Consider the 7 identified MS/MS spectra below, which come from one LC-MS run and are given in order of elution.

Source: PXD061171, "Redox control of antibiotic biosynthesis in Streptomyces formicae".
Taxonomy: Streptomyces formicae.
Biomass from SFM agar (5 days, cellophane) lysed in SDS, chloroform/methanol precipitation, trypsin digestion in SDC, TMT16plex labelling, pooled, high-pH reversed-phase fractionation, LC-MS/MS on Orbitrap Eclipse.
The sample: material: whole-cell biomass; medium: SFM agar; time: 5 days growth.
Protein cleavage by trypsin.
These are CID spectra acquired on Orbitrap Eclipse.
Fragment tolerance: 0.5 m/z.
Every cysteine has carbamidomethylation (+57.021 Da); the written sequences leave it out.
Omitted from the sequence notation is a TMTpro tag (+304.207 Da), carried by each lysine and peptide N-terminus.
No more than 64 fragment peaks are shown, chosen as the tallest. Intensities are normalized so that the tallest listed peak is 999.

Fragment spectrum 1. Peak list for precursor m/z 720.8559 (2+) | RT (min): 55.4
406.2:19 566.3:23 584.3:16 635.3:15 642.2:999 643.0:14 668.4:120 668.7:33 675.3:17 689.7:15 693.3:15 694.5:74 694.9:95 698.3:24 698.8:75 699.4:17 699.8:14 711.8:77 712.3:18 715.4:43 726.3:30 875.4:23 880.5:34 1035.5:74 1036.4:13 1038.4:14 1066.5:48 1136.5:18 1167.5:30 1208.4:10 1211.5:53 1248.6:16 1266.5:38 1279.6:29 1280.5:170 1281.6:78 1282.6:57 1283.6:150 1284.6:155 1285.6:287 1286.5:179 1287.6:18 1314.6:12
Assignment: TCCPGWTVR (strong, 90%)
PTMs: only the fixed ones; Calculated mass: 1439.6974 Da; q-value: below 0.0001; From protein: Mycothiol-dependent maleylpyruvate isomerase metal-binding domain-containing protein (KY5_3651c, A0A291QAF0); Protein positions: 41-49
Ion assignments: b1 (406.2); b2 (566.3); p-H2O 2+ (711.8); y6 (715.4); b3 (726.3); y7 (875.4); b5 (880.5); y8 (1035.5); y8 iso1 (1036.4); b6 (1066.5); b7 (1167.5); b8-H2O (1248.6); b8 (1266.5)

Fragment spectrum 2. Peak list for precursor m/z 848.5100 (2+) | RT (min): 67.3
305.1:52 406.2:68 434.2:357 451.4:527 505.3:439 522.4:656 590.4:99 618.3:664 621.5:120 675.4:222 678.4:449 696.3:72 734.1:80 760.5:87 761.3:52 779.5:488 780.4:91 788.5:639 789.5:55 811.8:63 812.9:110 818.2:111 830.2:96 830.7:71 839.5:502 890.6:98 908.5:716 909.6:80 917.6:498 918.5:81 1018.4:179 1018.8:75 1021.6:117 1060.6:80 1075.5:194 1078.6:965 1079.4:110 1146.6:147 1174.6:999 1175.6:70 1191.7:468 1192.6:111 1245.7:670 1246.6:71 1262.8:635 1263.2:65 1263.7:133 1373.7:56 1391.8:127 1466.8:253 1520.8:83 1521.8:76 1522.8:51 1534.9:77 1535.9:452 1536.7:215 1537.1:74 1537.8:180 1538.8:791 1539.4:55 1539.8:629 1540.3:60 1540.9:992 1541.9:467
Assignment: EALGIETGVAK (very strong, 99%)
PTMs: only the fixed ones; Calculated mass: 1695.0064 Da; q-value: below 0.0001; From protein: NAD-specific glutamate dehydrogenase, large form (KY5_3163c, A0A291Q8Z4); Protein positions: 1102-1112
Ion assignments: a1 (406.2); b1 (434.2); y1 (451.4); b2 (505.3); y2 (522.4); a3 (590.4); b3 (618.3); y3 (621.5); b4 (675.4); y4 (678.4); y5 (779.5); y5 iso1 (780.4); b5 (788.5); b5 iso1 (789.5); p-H2O 2+ (839.5); y6-H2O (890.6); y6 (908.5); y6 iso1 (909.6); b6 (917.6); b6 iso1 (918.5); b7 (1018.4); y7 (1021.6); y8-H2O (1060.6); b8 (1075.5); y8 (1078.6); a9 (1146.6); b9 (1174.6); b9 iso1 (1175.6); y9 (1191.7); y9 iso1 (1192.6); b10 (1245.7); b10 iso1 (1246.6); y10 (1262.8)

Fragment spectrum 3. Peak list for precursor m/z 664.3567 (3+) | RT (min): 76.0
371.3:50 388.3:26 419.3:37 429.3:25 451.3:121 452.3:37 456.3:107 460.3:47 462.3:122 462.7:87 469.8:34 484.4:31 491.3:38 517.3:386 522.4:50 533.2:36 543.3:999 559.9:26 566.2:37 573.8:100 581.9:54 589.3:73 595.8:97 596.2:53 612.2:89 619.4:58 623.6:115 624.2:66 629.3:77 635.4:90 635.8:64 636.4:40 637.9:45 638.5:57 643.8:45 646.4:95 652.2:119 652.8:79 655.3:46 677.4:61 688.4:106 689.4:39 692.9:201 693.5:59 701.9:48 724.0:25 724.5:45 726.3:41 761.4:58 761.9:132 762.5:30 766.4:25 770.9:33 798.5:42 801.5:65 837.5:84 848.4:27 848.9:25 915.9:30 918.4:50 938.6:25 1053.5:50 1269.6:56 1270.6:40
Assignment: VGTDGFGDHLVETIAR (very strong, 99%)
PTMs: only the fixed ones; Calculated mass: 1990.0444 Da; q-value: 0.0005; From protein: 2-dehydro-3-deoxygluconate kinase (KY5_5128, A0A291QF55); Protein positions: 52-67
Ion assignments: y4 (460.3); y5 (589.3); b9 2+ (595.8); y11 2+ (629.3); b10 2+ (652.2); b4 (677.4); y6 (688.4); y6 iso1 (689.4); b11-H2O 2+ (692.9); b11 2+ (701.9); y7 (801.5)

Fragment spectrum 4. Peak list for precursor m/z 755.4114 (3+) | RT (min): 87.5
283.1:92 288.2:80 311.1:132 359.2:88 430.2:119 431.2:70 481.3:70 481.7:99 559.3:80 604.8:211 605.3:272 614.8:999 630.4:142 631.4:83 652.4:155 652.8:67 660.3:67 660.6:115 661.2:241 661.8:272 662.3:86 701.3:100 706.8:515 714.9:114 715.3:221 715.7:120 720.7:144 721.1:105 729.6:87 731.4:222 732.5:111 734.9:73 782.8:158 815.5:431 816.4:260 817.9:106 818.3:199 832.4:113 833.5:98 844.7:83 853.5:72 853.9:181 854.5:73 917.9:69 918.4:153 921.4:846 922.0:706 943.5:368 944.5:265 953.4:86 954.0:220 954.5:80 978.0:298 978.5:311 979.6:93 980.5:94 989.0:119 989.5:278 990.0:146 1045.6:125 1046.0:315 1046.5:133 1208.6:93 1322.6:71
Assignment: LEALTFNDIQGGAAEAAIR (strong, 90%)
PTMs: only the fixed ones; Calculated mass: 2263.2133 Da; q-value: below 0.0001; From protein: Catalase (KY5_1531c, A0A291Q4C0); Protein positions: 749-767
Ion assignments: y2 (288.2); y3 (359.2); y4 (430.2); y5 (559.3); y6 (630.4); b9-H2O 2+ (652.4); b9 2+ (661.8); y7 (701.3); b4 (731.4); b4 iso1 (732.5); b12 2+ (782.8); y9 (815.5); y9 iso1 (816.4); b13 2+ (818.3); b5 (832.4); b14-H2O 2+ (844.7); b14 2+ (853.9); b15 2+ (918.4); y10 (943.5); y10 iso1 (944.5); b16 2+ (954.0); b17 2+ (989.5); b18 2+ (1046.0); b8 (1208.6)

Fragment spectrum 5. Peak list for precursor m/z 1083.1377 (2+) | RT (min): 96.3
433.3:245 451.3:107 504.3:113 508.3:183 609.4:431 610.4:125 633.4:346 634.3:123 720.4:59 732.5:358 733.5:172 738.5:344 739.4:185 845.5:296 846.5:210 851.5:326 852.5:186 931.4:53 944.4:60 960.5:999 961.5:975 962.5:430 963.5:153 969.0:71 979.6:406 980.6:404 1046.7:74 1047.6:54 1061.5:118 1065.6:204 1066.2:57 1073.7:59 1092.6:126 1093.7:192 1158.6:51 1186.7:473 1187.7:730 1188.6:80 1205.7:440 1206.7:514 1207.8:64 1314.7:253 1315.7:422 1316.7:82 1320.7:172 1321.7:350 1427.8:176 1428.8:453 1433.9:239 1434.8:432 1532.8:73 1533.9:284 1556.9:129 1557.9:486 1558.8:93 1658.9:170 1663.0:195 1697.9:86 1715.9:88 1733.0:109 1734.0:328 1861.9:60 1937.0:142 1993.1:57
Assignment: QAEVLDLIQLETGK (very strong, 99%)
PTMs: only the fixed ones; Calculated mass: 2164.2600 Da; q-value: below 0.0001
Ion assignments: b1 (433.3); y1 (451.3); b2 (504.3); y2 (508.3); y3 (609.4); y3 iso1 (610.4); b3 (633.4); b3 iso1 (634.3); y4-H2O (720.4); b4 (732.5); b4 iso1 (733.5); y4 (738.5); y4 iso1 (739.4); b5 (845.5); y5 (851.5); y5 iso1 (852.5); b6 (960.5); y6 (979.6); b7 (1073.7); y7 (1092.6); a8 (1158.6); b8 (1186.7); y8 (1205.7); b9 (1314.7); y9 (1320.7); b10 (1427.8); y10 (1433.9); y11 (1532.8); b11 (1556.9); b13-NH3 (1697.9); y13-NH3 (1715.9); y13 (1733.0)

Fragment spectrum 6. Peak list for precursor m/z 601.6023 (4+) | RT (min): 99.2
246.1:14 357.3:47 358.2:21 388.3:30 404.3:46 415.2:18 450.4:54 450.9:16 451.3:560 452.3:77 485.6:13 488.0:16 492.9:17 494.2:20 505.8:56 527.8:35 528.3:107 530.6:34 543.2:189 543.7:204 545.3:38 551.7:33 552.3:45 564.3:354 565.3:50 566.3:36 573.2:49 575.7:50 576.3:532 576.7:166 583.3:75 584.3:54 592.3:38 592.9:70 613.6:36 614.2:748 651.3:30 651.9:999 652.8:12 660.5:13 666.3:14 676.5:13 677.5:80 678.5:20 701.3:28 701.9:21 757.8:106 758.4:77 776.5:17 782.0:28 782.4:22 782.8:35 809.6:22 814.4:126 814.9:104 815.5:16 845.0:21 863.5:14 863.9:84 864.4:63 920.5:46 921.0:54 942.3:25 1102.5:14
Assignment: HSGEFGGAAPDALLVLLK (very strong, 99%)
PTMs: only the fixed ones; Calculated mass: 2402.3819 Da; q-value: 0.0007; From protein: N-acyl-L-amino acid amidohydrolase (KY5_1941c, A0A291Q5G9); Protein positions: 210-227
Ion assignments: y1 (451.3); y1 iso1 (452.3); y2 (564.3); y2 iso1 (565.3); y3 (677.5); y3 iso1 (678.5); b12 2+ (701.3); b13 2+ (757.8); b14 2+ (814.4); y14 2+ (845.0); b15 2+ (863.9); b16 2+ (920.5)

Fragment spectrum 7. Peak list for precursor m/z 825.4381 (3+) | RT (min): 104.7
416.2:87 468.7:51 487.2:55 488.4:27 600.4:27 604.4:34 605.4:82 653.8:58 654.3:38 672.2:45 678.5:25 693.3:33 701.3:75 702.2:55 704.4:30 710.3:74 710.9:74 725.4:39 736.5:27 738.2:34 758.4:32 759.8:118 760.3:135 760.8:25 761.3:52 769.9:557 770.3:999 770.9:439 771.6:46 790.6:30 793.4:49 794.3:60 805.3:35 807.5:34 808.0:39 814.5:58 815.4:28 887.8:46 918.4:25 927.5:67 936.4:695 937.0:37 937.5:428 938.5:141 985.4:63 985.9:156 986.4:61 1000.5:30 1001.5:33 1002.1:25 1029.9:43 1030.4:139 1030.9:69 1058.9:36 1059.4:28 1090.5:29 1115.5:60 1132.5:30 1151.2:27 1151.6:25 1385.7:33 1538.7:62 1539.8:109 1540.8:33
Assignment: MGSADGLPGPTDAWITLAGLAR (strong, 90%)
PTMs: only the fixed ones; Calculated mass: 2473.2960 Da; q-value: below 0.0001
Ion assignments: y4 (416.2); y5 (487.2); y6 (600.4); y7 (701.3); y15 2+ (770.3); b6-H2O (805.3); y8 (814.5); y8 iso1 (815.4); b7-H2O (918.4); b7 (936.4); b17-H2O 2+ (985.4); y9 (1000.5); b18 2+ (1030.4); b9 (1090.5); y15 (1538.7)